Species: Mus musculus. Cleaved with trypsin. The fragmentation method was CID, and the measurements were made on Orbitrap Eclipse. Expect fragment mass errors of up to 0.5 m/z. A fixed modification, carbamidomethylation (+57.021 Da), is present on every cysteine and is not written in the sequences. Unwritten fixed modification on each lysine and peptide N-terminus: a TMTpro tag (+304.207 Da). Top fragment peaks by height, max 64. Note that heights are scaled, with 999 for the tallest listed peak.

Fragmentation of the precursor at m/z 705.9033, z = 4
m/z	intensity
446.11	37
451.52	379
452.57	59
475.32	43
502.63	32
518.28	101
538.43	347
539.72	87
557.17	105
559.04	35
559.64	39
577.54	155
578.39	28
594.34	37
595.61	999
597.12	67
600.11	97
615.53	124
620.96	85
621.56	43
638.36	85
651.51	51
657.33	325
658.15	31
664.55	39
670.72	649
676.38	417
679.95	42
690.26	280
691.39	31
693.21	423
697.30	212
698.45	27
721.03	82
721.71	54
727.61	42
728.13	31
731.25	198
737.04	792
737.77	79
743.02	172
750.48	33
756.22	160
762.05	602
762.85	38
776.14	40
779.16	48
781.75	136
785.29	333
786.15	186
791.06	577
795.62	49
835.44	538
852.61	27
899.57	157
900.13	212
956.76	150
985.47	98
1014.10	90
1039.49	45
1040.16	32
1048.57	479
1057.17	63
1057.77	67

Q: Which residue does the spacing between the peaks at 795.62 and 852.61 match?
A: A difference of 56.99 is observed; it matches glycine (G), residue mass 57.02.

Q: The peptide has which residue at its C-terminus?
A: K, that is, lysine.

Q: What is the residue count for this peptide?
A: Length: 19 residues.

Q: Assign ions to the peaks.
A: y1 451.52 | y1 iso1 452.57 | y2 538.43 | y3 595.61 | b6²⁺ 620.96 | b7²⁺ 670.72 | b8²⁺ 721.03 | b1 737.77 | y13²⁺ 791.06 | y5 795.62 | b10²⁺ 835.44 | y6 852.61 | b11²⁺ 899.57 | b12²⁺ 956.76 | b13²⁺ 985.47 | b15²⁺ 1057.17

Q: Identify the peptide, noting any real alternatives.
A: KGADFLVTEVENGGSLGSK - high, 99%

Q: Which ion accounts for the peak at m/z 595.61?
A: That's y3 at m/z 595.61, in other words the last 3 residues (GSK), charge 1+.